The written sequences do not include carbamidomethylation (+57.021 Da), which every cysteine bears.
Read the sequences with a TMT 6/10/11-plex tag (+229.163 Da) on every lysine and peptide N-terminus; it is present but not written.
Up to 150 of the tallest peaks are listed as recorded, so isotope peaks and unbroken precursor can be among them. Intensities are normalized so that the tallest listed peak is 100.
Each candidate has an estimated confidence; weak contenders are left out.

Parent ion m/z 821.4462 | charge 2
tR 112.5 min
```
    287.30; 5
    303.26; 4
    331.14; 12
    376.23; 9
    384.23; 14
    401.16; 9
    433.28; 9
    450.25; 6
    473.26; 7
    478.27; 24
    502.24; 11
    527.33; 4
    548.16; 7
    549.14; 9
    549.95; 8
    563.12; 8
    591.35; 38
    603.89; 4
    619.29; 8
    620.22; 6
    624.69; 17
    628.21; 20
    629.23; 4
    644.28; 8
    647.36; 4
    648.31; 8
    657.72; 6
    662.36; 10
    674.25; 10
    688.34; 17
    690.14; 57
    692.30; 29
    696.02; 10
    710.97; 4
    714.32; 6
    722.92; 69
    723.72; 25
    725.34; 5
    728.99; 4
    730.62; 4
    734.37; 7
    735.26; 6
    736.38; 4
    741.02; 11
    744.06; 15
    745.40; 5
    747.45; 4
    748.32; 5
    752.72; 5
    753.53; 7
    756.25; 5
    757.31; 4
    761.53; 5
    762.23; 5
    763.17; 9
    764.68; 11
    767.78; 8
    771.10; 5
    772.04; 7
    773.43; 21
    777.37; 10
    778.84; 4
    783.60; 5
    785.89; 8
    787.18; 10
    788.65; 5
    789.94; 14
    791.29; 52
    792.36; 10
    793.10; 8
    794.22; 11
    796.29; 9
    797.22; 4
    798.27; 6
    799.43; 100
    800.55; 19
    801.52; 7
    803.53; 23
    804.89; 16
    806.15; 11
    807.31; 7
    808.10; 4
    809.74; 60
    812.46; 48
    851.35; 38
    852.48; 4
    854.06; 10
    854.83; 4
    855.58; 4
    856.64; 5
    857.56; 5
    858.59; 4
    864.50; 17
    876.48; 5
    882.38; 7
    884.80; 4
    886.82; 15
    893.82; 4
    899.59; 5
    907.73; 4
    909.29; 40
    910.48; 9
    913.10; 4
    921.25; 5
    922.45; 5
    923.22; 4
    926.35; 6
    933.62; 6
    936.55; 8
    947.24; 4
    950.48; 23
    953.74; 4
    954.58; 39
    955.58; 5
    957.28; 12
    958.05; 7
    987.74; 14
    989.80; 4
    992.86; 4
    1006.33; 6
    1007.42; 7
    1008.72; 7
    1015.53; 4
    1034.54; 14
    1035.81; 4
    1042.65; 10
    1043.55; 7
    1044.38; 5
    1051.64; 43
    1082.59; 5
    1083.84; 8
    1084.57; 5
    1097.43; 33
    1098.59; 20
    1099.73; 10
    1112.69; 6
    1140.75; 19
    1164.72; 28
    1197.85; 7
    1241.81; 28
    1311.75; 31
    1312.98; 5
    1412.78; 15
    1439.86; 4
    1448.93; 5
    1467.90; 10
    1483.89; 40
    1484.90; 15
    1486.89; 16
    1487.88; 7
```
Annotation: y3 +PER (401.16), y4 +T (502.24), y5 +W (688.34), y6 +Y (851.35), y7 +V (950.48), y8 +T (1051.64), y9 +L (1164.72), y10 +F (1311.75), b1 +T (331.14), b2 +F (478.27), b3 +L (591.35), b4 +T (692.30), b5 +V (791.29), b6 +Y (954.58), b7 +W (1140.75), b8 +T (1241.81), b10 +PE (1467.90), y3-NH3 (384.23), y8-NH3 (1034.54), b5-H2O (773.43), b6-H2O (936.55), a1 (303.26), a2 (450.25), prec-H2O^2+ (812.46), b5 iso1 (792.36), y6 iso1 (852.48), b6 iso1 (955.58)
Ranked matches:
1) TFLTVYWTPER 99%
Mods: only the fixed ones
Monoisotopic mass: 1640.8765 Da
Precursor error: +0.8 ppm
Explained intensity: 31%
Bonds covered: 9 of 10
Species: Homo sapiens
Measured neutral mass: 1640.878 Da

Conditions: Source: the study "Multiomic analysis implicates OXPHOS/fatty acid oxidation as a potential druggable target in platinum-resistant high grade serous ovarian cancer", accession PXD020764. The analysed material came from Homo sapiens. Cell lysates digested, acetyl-lysine peptides enriched with an antibody, TMT-10plex labelled with a pooled bridge channel, analysed by LC-MS/MS on an Orbitrap Fusion. Sample details: material: cells; health: high grade serous ovarian cancer; extract: acetyl-lysine peptide enrichment (acetylome); multiplexed conditions: cell line pairs (platinum-sensitive and resistant), carboplatin 8 h, 24 h or vehicle, plus bridge channel. Proteolysis: trypsin. Fragment spectra were generated by CID and measured on Orbitrap Fusion. Fragments were measured at unit resolution, so match them within 0.5 m/z.